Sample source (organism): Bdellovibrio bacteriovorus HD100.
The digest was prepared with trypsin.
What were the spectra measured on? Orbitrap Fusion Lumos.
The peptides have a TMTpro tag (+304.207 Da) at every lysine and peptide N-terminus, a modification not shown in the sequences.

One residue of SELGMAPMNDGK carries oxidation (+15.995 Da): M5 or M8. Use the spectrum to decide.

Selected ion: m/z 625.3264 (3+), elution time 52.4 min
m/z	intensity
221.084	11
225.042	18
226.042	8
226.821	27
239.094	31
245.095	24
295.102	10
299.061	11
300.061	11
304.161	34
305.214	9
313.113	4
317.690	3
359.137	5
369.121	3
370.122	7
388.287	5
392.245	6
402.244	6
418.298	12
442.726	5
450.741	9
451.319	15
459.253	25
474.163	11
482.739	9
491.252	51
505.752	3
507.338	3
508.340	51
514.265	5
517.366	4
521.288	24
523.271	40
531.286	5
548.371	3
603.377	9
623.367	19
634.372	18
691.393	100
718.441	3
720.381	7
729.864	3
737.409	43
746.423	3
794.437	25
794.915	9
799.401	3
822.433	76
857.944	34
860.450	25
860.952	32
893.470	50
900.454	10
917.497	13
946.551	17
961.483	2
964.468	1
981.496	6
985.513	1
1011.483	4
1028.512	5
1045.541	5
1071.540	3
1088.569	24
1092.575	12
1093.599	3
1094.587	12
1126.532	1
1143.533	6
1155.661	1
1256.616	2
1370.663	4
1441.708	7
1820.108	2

Assigned site M8: SELGMAPM[Oxidation]NDGK. What is seen for y_6(2+) at 491.252, b_5 at 822.433 and b_6 at 893.470 fits M8 and does not fit M5.

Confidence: very high
Annotated peaks:
245.095  internal-PM[Oxidation]
305.214  intact tag
359.137  internal-PM[Oxidation]N
392.245  b_1
442.726  y_5(2+)
451.319  y_1
459.253  y_6-CH4SO(2+)
474.163  internal-PM[Oxidation]ND
482.739  y_6-NH3(2+)
491.252  y_6(2+)
508.340  y_2
521.288  b_2
623.367  y_3
634.372  b_3
691.393  b_4
720.381  y_4-NH3
737.409  y_4
794.437  a_5
822.433  b_5
893.470  b_6
917.497  y_6-CH4SO
964.468  y_6-NH3
981.496  y_6
Probably co-isolated: LANLDQTREENLR, 3+, precursor 626.01. Ions: y_3 402.244, y_4 531.286, b_3 603.377, y_8 1045.541